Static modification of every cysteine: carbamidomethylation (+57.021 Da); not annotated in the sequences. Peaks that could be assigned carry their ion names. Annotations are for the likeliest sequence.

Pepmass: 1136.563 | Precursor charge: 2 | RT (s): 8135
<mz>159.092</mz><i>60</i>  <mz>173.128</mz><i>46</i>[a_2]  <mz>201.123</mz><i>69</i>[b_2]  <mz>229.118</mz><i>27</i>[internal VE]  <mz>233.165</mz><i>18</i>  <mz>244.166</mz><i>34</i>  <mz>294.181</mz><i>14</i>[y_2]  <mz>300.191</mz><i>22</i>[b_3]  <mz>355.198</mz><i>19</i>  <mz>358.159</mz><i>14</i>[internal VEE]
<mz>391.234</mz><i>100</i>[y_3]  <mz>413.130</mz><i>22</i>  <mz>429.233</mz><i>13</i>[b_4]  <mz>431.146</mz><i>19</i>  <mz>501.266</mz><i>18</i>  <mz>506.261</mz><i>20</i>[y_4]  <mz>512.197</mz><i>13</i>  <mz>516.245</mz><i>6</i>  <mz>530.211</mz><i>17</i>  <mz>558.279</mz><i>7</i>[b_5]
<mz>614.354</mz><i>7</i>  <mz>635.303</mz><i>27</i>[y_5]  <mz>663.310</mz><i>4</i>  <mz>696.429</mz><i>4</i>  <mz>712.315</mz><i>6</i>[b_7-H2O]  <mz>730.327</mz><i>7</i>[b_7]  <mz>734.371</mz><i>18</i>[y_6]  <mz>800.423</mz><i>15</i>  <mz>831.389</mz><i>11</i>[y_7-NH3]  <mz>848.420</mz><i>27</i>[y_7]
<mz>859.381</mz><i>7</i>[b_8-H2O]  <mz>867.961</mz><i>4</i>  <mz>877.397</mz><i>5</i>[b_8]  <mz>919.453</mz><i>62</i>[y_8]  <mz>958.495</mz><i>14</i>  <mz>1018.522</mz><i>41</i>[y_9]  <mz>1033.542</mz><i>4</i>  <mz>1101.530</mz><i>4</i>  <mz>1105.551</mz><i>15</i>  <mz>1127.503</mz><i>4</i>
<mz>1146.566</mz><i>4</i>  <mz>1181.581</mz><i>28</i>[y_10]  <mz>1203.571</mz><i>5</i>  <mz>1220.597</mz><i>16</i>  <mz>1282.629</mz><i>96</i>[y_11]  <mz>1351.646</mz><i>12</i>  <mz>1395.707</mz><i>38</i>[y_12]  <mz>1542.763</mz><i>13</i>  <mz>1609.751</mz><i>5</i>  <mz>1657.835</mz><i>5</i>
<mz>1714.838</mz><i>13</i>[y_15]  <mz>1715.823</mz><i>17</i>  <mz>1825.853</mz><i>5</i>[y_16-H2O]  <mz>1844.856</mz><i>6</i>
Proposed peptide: SIVEEGDFITYVANVEDPFK (0.90)
PTMs: none; Elemental formula: C104H154N22O35; Explained intensity: 65%; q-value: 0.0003; Source protein: Complement C5 isoform X1 (c5, A0A1S3PRG9); Position in protein: 1582-1601; Species: Salmo salar; Measured neutral mass: 2271.111 Da; Residues the ladder does not order: S1-I2, G6-D7, F19-K20

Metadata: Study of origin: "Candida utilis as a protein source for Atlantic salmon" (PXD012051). Biological source: Salmo salar. Proteins were proteolysed with trypsin. Acquisition instrument: Q Exactive.